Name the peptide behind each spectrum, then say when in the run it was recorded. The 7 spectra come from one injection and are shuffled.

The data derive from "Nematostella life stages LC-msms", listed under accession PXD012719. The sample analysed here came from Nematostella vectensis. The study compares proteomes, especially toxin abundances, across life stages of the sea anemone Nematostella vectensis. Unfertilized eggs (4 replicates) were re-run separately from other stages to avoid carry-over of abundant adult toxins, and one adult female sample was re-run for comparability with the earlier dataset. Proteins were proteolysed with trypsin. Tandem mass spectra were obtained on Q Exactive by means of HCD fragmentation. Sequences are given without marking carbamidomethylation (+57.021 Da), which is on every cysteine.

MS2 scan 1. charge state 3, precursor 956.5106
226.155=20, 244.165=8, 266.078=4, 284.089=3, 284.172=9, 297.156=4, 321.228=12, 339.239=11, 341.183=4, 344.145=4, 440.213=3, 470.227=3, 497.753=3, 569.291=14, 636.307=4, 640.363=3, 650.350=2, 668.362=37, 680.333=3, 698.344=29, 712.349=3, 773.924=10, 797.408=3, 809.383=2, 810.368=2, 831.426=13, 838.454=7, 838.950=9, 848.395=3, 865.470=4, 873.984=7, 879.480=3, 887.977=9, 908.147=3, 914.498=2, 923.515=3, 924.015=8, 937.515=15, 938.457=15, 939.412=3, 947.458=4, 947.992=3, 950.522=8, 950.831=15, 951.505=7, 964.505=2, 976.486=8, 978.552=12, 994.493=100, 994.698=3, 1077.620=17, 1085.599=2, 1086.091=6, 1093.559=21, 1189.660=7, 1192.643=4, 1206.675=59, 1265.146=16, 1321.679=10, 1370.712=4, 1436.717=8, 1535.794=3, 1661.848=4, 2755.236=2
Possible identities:
1. KPLPDQVSIVEPKDEVVPAQPTSEHK	high, 99%
Interpreted peaks:
226.155=20 <b2>, 244.165=8 <?>, 266.078=4 <?>, 284.089=3 <?>, 284.172=9 <y2>, 297.156=4 <internal PAQ>, 321.228=12 <b3-H2O>, 339.239=11 <b3>, 341.183=4 <internal PKD>, 344.145=4 <internal DEV>, 440.213=3 <y8-H2O 2+>, 470.227=3 <internal EPKD>, 497.753=3 <y9 2+>, 569.291=14 <internal PKDEV>, 636.307=4 <?>, 640.363=3 <?>, 650.350=2 <internal PLPDQV>, 668.362=37 <internal PKDEVV>, 680.333=3 <y6-H2O>, 698.344=29 <y6>, 712.349=3 <?>, 773.924=10 <b14 2+>, 797.408=3 <?>, 809.383=2 <y7-NH3>, 810.368=2 <?>, 831.426=13 <y15 2+>, 838.454=7 <b15 2+>, 838.950=9 <b15 2+ isotope>, 848.395=3 <?>, 865.470=4 <b8>, 873.984=7 <?>, 879.480=3 <b16-NH3 2+>, 887.977=9 <b16 2+>, 908.147=3 <?>, 914.498=2 <?>, 923.515=3 <?>, 924.015=8 <?>, 937.515=15 <b17 2+>, 938.457=15 <?>, 939.412=3 <?>, 947.458=4 <?>, 947.992=3 <?>, 950.522=8 <parent-H2O 3+>, 950.831=15 <parent-NH3 3+>, 951.505=7 <?>, 964.505=2 <?>, 976.486=8 <y9-H2O>, 978.552=12 <b9>, 994.493=100 <y9>, 994.698=3 <?>, 1077.620=17 <b10>, 1085.599=2 <b20 2+>, 1086.091=6 <b20 2+ isotope>, 1093.559=21 <y10>, 1189.660=7 <b11-NH3>, 1192.643=4 <y11>, 1206.675=59 <b11>, 1265.146=16 <y23 2+>, 1321.679=10 <y12>, 1370.712=4 <?>, 1436.717=8 <y13>, 1535.794=3 <?>, 1661.848=4 <y15>, 2755.236=2 <?>
RT (min): 66.5

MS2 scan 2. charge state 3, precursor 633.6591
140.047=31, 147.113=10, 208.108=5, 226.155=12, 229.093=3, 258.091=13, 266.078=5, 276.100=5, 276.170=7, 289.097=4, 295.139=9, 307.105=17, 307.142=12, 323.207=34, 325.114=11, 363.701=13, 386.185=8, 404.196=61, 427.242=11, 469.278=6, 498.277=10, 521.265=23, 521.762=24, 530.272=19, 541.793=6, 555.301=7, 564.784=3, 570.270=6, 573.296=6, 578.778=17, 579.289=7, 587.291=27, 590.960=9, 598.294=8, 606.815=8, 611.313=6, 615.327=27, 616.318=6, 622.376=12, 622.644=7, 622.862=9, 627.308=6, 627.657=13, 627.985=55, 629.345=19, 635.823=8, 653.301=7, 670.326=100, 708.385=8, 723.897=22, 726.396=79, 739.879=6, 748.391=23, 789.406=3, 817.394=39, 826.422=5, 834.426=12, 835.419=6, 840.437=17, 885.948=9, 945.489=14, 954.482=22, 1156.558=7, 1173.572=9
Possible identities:
1. RGNVAGDFKNNPPKPCK	high, 99%
Interpreted peaks:
140.047=31 <?>, 147.113=10 <y1>, 208.108=5 <?>, 226.155=12 <internal PK>, 229.093=3 <internal NN>, 258.091=13 <internal PC>, 266.078=5 <?>, 276.100=5 <?>, 276.170=7 <internal FK>, 289.097=4 <?>, 295.139=9 <?>, 307.105=17 <?>, 307.142=12 <y2>, 323.207=34 <internal PPK>, 325.114=11 <?>, 363.701=13 <y6 2+>, 386.185=8 <y3-H2O>, 404.196=61 <y3>, 427.242=11 <b4>, 469.278=6 <?>, 498.277=10 <b5>, 521.265=23 <b10-H2O 2+>, 521.762=24 <b10-NH3 2+>, 530.272=19 <b10 2+>, 541.793=6 <y9 2+>, 555.301=7 <b6>, 564.784=3 <?>, 570.270=6 <?>, 573.296=6 <?>, 578.778=17 <b11-NH3 2+>, 579.289=7 <?>, 587.291=27 <b11 2+>, 590.960=9 <?>, 598.294=8 <?>, 606.815=8 <y10-NH3 2+>, 611.313=6 <?>, 615.327=27 <y10 2+>, 616.318=6 <?>, 622.376=12 <?>, 622.644=7 <?>, 622.862=9 <?>, 627.308=6 <b12-NH3 2+>, 627.657=13 <parent-H2O 3+>, 627.985=55 <parent-NH3 3+>, 629.345=19 <y5>, 635.823=8 <b12 2+>, 653.301=7 <b7-NH3>, 670.326=100 <b7>, 708.385=8 <?>, 723.897=22 <?>, 726.396=79 <y6>, 739.879=6 <b14-NH3 2+>, 748.391=23 <b14 2+>, 789.406=3 <?>, 817.394=39 <b8>, 826.422=5 <?>, 834.426=12 <y15-H2O 2+>, 835.419=6 <?>, 840.437=17 <y7>, 885.948=9 <?>, 945.489=14 <b9>, 954.482=22 <y8>, 1156.558=7 <b11-NH3>, 1173.572=9 <b11>
RT (min): 46.3

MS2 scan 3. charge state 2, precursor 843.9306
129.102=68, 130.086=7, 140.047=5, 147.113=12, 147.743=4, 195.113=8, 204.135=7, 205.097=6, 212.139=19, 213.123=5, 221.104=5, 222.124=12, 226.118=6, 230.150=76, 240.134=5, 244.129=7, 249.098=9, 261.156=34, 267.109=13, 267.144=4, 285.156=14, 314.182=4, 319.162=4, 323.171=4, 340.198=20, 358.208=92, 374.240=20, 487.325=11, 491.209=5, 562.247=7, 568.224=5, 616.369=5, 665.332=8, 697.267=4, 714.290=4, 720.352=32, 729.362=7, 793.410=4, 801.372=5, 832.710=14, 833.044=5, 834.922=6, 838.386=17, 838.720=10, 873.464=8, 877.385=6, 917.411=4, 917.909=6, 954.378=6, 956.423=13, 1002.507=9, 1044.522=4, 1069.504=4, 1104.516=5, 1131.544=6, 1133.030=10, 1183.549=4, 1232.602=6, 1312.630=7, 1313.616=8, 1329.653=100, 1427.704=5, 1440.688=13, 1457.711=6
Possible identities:
1. TKQPTEEEQEILNK	high, 99%
Interpreted peaks:
129.102=68 <y1-H2O>, 130.086=7 <y1-NH3>, 140.047=5 <?>, 147.113=12 <y1>, 147.743=4 <?>, 195.113=8 <?>, 204.135=7 <?>, 205.097=6 <?>, 212.139=19 <b2-H2O>, 213.123=5 <b2-NH3>, 221.104=5 <?>, 222.124=12 <?>, 226.118=6 <internal QP>, 230.150=76 <b2>, 240.134=5 <?>, 244.129=7 <y2-NH3>, 249.098=9 <?>, 261.156=34 <y2>, 267.109=13 <?>, 267.144=4 <?>, 285.156=14 <?>, 314.182=4 <?>, 319.162=4 <?>, 323.171=4 <?>, 340.198=20 <b3-H2O>, 358.208=92 <b3>, 374.240=20 <y3>, 487.325=11 <y4>, 491.209=5 <?>, 562.247=7 <?>, 568.224=5 <?>, 616.369=5 <y5>, 665.332=8 <y11 2+>, 697.267=4 <?>, 714.290=4 <internal PTEEEQ>, 720.352=32 <y12-H2O 2+>, 729.362=7 <y12 2+>, 793.410=4 <y13 2+>, 801.372=5 <?>, 832.710=14 <?>, 833.044=5 <?>, 834.922=6 <parent-H2O 2+>, 838.386=17 <?>, 838.720=10 <?>, 873.464=8 <y7>, 877.385=6 <?>, 917.411=4 <?>, 917.909=6 <?>, 954.378=6 <?>, 956.423=13 <?>, 1002.507=9 <y8>, 1044.522=4 <?>, 1069.504=4 <?>, 1104.516=5 <?>, 1131.544=6 <y9>, 1133.030=10 <?>, 1183.549=4 <?>, 1232.602=6 <y10>, 1312.630=7 <y11-NH3>, 1313.616=8 <b11>, 1329.653=100 <y11>, 1427.704=5 <?>, 1440.688=13 <y12-NH3>, 1457.711=6 <y12>
RT (min): 52.0

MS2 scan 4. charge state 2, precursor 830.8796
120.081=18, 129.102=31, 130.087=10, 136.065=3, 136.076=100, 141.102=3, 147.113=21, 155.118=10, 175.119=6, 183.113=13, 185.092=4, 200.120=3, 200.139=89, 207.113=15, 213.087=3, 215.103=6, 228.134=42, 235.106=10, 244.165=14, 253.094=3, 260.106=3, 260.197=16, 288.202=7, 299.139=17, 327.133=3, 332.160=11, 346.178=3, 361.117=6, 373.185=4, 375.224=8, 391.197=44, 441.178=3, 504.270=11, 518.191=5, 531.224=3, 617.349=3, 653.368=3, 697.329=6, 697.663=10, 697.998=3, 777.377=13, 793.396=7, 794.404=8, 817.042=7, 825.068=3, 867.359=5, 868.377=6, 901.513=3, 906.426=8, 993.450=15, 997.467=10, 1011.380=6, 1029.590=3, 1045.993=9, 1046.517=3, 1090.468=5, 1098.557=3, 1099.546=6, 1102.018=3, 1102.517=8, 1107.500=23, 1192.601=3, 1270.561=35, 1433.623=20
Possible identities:
1. NLYYNSECIEDIK	high, 99%
Interpreted peaks:
120.081=18 <?>, 129.102=31 <y1-H2O>, 130.087=10 <y1-NH3>, 136.065=3 <?>, 136.076=100 <Y immonium>, 141.102=3 <?>, 147.113=21 <y1>, 155.118=10 <?>, 175.119=6 <?>, 183.113=13 <?>, 185.092=4 <?>, 200.120=3 <?>, 200.139=89 <a2>, 207.113=15 <?>, 213.087=3 <?>, 215.103=6 <?>, 228.134=42 <b2>, 235.106=10 <?>, 244.165=14 <?>, 253.094=3 <?>, 260.106=3 <?>, 260.197=16 <y2>, 288.202=7 <?>, 299.139=17 <internal YY-CO>, 327.133=3 <internal YY>, 332.160=11 <?>, 346.178=3 <?>, 361.117=6 <?>, 373.185=4 <b3-H2O>, 375.224=8 <y3>, 391.197=44 <b3>, 441.178=3 <internal YYN>, 504.270=11 <y4>, 518.191=5 <internal CIED>, 531.224=3 <?>, 617.349=3 <y5>, 653.368=3 <?>, 697.329=6 <?>, 697.663=10 <?>, 697.998=3 <?>, 777.377=13 <y6>, 793.396=7 <?>, 794.404=8 <?>, 817.042=7 <?>, 825.068=3 <?>, 867.359=5 <b7-NH3>, 868.377=6 <?>, 901.513=3 <?>, 906.426=8 <y7>, 993.450=15 <y8>, 997.467=10 <?>, 1011.380=6 <?>, 1029.590=3 <?>, 1045.993=9 <?>, 1046.517=3 <?>, 1090.468=5 <y9-NH3>, 1098.557=3 <?>, 1099.546=6 <?>, 1102.018=3 <?>, 1102.517=8 <?>, 1107.500=23 <y9>, 1192.601=3 <?>, 1270.561=35 <y10>, 1433.623=20 <y11>
RT (min): 81.7

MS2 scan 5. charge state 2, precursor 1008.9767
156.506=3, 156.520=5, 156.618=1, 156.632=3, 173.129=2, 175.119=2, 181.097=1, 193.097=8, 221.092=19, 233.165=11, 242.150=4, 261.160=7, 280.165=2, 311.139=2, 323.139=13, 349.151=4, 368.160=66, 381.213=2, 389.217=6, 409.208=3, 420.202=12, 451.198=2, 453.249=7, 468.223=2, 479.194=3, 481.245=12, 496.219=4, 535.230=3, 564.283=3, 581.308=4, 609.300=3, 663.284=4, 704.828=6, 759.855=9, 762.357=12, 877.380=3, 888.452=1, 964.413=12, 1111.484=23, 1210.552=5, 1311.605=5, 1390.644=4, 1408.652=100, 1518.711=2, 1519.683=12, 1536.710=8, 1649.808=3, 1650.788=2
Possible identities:
1. GYFIQPTVFSDVQDNMR	high, 99%
Interpreted peaks:
156.506=3 <?>, 156.520=5 <?>, 156.618=1 <?>, 156.632=3 <?>, 173.129=2 <?>, 175.119=2 <y1>, 181.097=1 <?>, 193.097=8 <a2>, 221.092=19 <b2>, 233.165=11 <internal FI-CO>, 242.150=4 <internal IQ>, 261.160=7 <internal FI>, 280.165=2 <?>, 311.139=2 <internal YF>, 323.139=13 <?>, 349.151=4 <?>, 368.160=66 <b3>, 381.213=2 <?>, 389.217=6 <internal FIQ>, 409.208=3 <?>, 420.202=12 <y3>, 451.198=2 <?>, 453.249=7 <a4>, 468.223=2 <?>, 479.194=3 <?>, 481.245=12 <b4>, 496.219=4 <?>, 535.230=3 <y4>, 564.283=3 <?>, 581.308=4 <a5>, 609.300=3 <b5>, 663.284=4 <y5>, 704.828=6 <y12 2+>, 759.855=9 <y13-H2O 2+>, 762.357=12 <y6>, 877.380=3 <y7>, 888.452=1 <b8-H2O>, 964.413=12 <y8>, 1111.484=23 <y9>, 1210.552=5 <y10>, 1311.605=5 <y11>, 1390.644=4 <y12-H2O>, 1408.652=100 <y12>, 1518.711=2 <y13-H2O>, 1519.683=12 <y13-NH3>, 1536.710=8 <y13>, 1649.808=3 <y14>, 1650.788=2 <?>
RT (min): 114.5

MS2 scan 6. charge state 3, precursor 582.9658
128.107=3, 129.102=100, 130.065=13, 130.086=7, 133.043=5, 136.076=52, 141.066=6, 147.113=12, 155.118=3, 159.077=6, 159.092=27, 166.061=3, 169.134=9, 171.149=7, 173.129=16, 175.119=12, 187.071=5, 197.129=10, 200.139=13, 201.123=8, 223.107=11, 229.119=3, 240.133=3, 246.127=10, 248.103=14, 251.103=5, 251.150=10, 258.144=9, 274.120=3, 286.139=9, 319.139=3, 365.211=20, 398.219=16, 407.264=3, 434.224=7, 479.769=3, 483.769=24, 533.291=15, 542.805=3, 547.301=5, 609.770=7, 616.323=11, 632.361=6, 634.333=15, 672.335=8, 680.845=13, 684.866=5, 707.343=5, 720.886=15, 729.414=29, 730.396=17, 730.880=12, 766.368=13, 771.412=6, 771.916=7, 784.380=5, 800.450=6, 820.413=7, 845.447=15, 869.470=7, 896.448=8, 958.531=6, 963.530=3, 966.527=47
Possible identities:
1. IHFPMASYAPVVSAEK	high, 99%
Interpreted peaks:
128.107=3 <?>, 129.102=100 <y1-H2O>, 130.065=13 <?>, 130.086=7 <y1-NH3>, 133.043=5 <?>, 136.076=52 <Y immonium>, 141.066=6 <?>, 147.113=12 <y1>, 155.118=3 <?>, 159.077=6 <?>, 159.092=27 <?>, 166.061=3 <?>, 169.134=9 <?>, 171.149=7 <?>, 173.129=16 <?>, 175.119=12 <?>, 187.071=5 <?>, 197.129=10 <?>, 200.139=13 <?>, 201.123=8 <?>, 223.107=11 <?>, 229.119=3 <?>, 240.133=3 <?>, 246.127=10 <?>, 248.103=14 <?>, 251.103=5 <?>, 251.150=10 <b2>, 258.144=9 <y2-H2O>, 274.120=3 <?>, 286.139=9 <?>, 319.139=3 <?>, 365.211=20 <y7 2+>, 398.219=16 <b3>, 407.264=3 <?>, 434.224=7 <y4>, 479.769=3 <?>, 483.769=24 <?>, 533.291=15 <y5>, 542.805=3 <?>, 547.301=5 <?>, 609.770=7 <?>, 616.323=11 <?>, 632.361=6 <y6>, 634.333=15 <?>, 672.335=8 <?>, 680.845=13 <?>, 684.866=5 <?>, 707.343=5 <?>, 720.886=15 <?>, 729.414=29 <y7>, 730.396=17 <?>, 730.880=12 <?>, 766.368=13 <b7-H2O>, 771.412=6 <?>, 771.916=7 <?>, 784.380=5 <b7>, 800.450=6 <y8>, 820.413=7 <?>, 845.447=15 <?>, 869.470=7 <?>, 896.448=8 <?>, 958.531=6 <?>, 963.530=3 <?>, 966.527=47 <?>
RT (min): 86.1

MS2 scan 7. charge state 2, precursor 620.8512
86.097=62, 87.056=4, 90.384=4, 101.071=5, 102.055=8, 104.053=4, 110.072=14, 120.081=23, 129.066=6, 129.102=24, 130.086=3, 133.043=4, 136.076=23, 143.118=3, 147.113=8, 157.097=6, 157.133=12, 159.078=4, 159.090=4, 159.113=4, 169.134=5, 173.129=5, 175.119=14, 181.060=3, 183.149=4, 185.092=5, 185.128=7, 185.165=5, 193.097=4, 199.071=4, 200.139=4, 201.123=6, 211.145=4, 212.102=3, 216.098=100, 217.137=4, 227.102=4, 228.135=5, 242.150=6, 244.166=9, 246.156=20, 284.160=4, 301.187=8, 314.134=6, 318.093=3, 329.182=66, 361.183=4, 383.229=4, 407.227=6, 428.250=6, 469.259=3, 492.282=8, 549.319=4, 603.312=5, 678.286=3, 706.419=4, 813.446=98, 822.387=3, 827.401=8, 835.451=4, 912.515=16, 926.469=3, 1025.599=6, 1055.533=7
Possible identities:
1. TNIVPIIEDAR	high, 99%
Interpreted peaks:
86.097=62 <L/I immonium>, 87.056=4 <N immonium>, 90.384=4 <?>, 101.071=5 <?>, 102.055=8 <E immonium>, 104.053=4 <?>, 110.072=14 <?>, 120.081=23 <?>, 129.066=6 <?>, 129.102=24 <?>, 130.086=3 <?>, 133.043=4 <?>, 136.076=23 <?>, 143.118=3 <?>, 147.113=8 <?>, 157.097=6 <?>, 157.133=12 <?>, 159.078=4 <?>, 159.090=4 <?>, 159.113=4 <?>, 169.134=5 <?>, 173.129=5 <?>, 175.119=14 <y1>, 181.060=3 <?>, 183.149=4 <internal PI-CO>, 185.092=5 <?>, 185.128=7 <?>, 185.165=5 <?>, 193.097=4 <?>, 199.071=4 <b2-NH3>, 200.139=4 <internal NI-CO>, 201.123=6 <?>, 211.145=4 <internal PI>, 212.102=3 <?>, 216.098=100 <b2>, 217.137=4 <?>, 227.102=4 <?>, 228.135=5 <internal NI>, 242.150=6 <?>, 244.166=9 <?>, 246.156=20 <y2>, 284.160=4 <?>, 301.187=8 <a3>, 314.134=6 <?>, 318.093=3 <?>, 329.182=66 <b3>, 361.183=4 <y3>, 383.229=4 <?>, 407.227=6 <y7 2+>, 428.250=6 <b4>, 469.259=3 <?>, 492.282=8 <?>, 549.319=4 <?>, 603.312=5 <y5>, 678.286=3 <?>, 706.419=4 <?>, 813.446=98 <y7>, 822.387=3 <?>, 827.401=8 <?>, 835.451=4 <?>, 912.515=16 <y8>, 926.469=3 <?>, 1025.599=6 <y9>, 1055.533=7 <?>
RT (min): 85.1